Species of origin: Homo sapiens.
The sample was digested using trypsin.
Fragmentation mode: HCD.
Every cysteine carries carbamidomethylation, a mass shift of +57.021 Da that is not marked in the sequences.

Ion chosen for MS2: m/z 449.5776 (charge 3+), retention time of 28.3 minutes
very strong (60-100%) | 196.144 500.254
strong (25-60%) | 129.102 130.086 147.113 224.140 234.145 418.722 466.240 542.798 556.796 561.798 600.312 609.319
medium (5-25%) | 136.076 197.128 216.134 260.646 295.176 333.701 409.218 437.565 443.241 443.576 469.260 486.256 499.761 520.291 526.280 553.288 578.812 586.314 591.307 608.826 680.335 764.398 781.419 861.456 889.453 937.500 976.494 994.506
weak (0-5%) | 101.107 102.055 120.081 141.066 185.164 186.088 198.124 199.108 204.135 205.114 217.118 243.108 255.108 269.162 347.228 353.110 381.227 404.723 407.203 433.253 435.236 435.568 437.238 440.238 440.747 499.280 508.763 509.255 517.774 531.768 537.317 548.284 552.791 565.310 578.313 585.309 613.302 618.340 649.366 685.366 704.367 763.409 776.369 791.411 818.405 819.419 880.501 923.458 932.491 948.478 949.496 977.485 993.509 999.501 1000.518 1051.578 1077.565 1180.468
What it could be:
1. (pyro)-QLANGVDRYISK (0.90)
Molecular formula: C59H95N17O19
Calculated mass: 1345.6990 Da
Error: +8.9 ppm
Cleavages seen: 10 of 11
Protein match: Complement C3 (C3, P01024)
Position in protein: 1420-1431
Protein's organism: Homo sapiens
Measured neutral mass: 1345.711 Da
Stretches of unproven order: R8-Y9
Peak identities: 101.107 is K immonium; 129.102 is y1-H2O; 130.086 is y1-NH3; 136.076 is Y immonium; 147.113 is y1; 197.128 is a2; 216.134 is y2-H2O; 217.118 is y2-NH3; 234.145 is y2; 243.108 is internal ANG; 333.701 is y5 2+; 347.228 is y3; 433.253 is internal RYI; 440.747 is y7 2+; 469.260 is y8 2+; 520.291 is internal RYIS; 526.280 is y9 2+; 548.284 is b6-H2O; 552.791 is y10-H2O 2+; 553.288 is y10-NH3 2+; 561.798 is y10 2+; 618.340 is y11 2+; 649.366 is y5-NH3; 763.409 is y6-H2O; 764.398 is y6-NH3; 781.419 is y6; 937.500 is y8